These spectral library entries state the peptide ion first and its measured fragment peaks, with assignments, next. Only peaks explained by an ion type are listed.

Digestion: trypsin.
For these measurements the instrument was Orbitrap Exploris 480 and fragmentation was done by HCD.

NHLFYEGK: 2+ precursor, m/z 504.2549
102.056(8%) "Imm-E"
110.072(38%) "Imm-H"
129.103(62%) "y1-H2O"
130.087(20%) "y1-NH3"
136.076(13%) "Imm-Y"
147.114(24%) "y1"
186.124(18%) "y2-H2O"
187.110(5%) "y2-NH3"
204.136(72%) "y2"
223.158(6%) "internal HL-CO"
224.116(14%) "a2"
235.084(67%) "b2-NH3"
251.153(9%) "internal HL"
252.111(100%) "b2"
261.162(7%) "internal LF"
283.146(6%) "internal FY-CO"
293.116(5%) "internal YE"
311.142(4%) "internal FY"
315.168(23%) "y3-H2O"
333.177(19%) "y3"
347.186(7%) "b3-H2O"
348.170(14%) "b3-NH3"
365.194(34%) "b3"
440.184(4%) "internal FYE"
447.232(40%) "y7++"
495.244(19%) "p-H2O++"
495.740(38%) "p-NH3++"
496.242(41%) "y4"
512.265(18%) "b4"
553.271(4%) "internal LFYE"
643.312(47%) "y5"
675.331(11%) "b5"
738.389(5%) "y6-H2O"
756.397(67%) "y6"
787.348(5%) "b6-NH3"
804.374(5%) "b6"
Certainty: 0.99

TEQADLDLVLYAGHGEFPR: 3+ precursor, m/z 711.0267
101.072(36%) "Imm-Q"
102.056(13%) "Imm-E"
110.072(34%) "Imm-H"
120.082(28%) "Imm-F"
136.077(100%) "Imm-Y"
175.120(19%) "y1"
203.104(40%) "a2"
231.099(24%) "b2"
573.792(12%) "y10++"
679.871(13%) "y12++"
737.386(17%) "y13++"
799.394(30%) "y7"
870.434(37%) "y8"
886.957(16%) "y16++"
887.465(21%) "y16++ isotope"
1033.493(38%) "y9"
1146.569(38%) "y10"
1245.648(19%) "y11"
Certainty: 0.99

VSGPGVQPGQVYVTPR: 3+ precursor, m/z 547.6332
101.072(21%) "Imm-Q"
136.077(25%) "Imm-Y"
155.082(9%) "internal GP"
175.120(8%) "y1"
187.109(6%) "b2"
226.120(5%) "b3-H2O"
235.145(13%) "internal VY-CO"
254.150(6%) "internal PGV"
255.146(14%) "y2-NH3"
263.140(7%) "internal VY"
272.171(10%) "y2"
283.144(25%) "internal QPG"
370.209(9%) "a5"
373.221(27%) "y3"
380.195(12%) "b5-H2O"
382.210(14%) "internal PGVQ"
398.206(21%) "b5"
422.736(6%) "y7-H2O++"
472.291(48%) "y4"
479.259(5%) "b6-H2O"
497.277(21%) "b6"
500.264(6%) "y9-NH3++"
508.784(7%) "y9++"
509.281(7%) "y9++ isotope"
536.282(7%) "internal PGVQPG"
563.809(16%) "y10-H2O++"
564.303(11%) "y10-NH3++"
607.319(10%) "b7-H2O"
608.310(6%) "b7-NH3"
625.334(23%) "b7"
635.355(100%) "y5"
734.425(48%) "y6"
779.405(7%) "b9"
845.451(5%) "y7-NH3"
862.486(14%) "y7"
907.471(14%) "b10"
919.505(14%) "y8"
1006.532(5%) "b11"
1016.556(26%) "y9"
Certainty: 0.99

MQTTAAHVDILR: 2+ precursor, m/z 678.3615
104.053(42%) "Imm-M"
110.072(37%) "Imm-H"
175.120(100%) "y1"
260.108(30%) "b2"
401.288(17%) "y3"
498.288(20%) "y9++"
604.331(41%) "y11-NH3++"
615.386(32%) "y5"
669.851(23%) "p-NH3++"
752.447(34%) "y6"
823.482(51%) "y7"
894.526(32%) "y8"
995.557(44%) "y9"
Certainty: 0.99

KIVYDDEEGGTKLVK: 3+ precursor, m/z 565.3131
102.056(50%) "Imm-E"
129.103(100%) "y1-H2O"
130.087(17%) "y1-NH3"
136.076(15%) "Imm-Y"
147.114(29%) "y1"
185.167(11%) "internal IV-CO"
213.162(6%) "internal IV"
225.162(6%) "b2-NH3"
242.189(8%) "b2"
246.184(9%) "y2"
341.257(10%) "b3"
351.732(14%) "y7++"
359.268(7%) "y3"
407.249(11%) "y8-H2O++"
538.285(6%) "y10++"
559.638(11%) "p-NH3+++"
595.802(10%) "y11++"
645.432(9%) "y6"
668.332(7%) "b12++"
677.333(24%) "y12++"
702.458(40%) "y7"
717.357(7%) "b6-NH3"
724.870(6%) "b13++"
726.867(30%) "y13++"
734.381(21%) "b6"
774.413(5%) "b14++"
783.410(9%) "y14++"
831.499(20%) "y8"
863.421(18%) "b7"
1190.584(14%) "y11"
1207.560(6%) "b11"
1353.683(7%) "y12"
Certainty: 0.90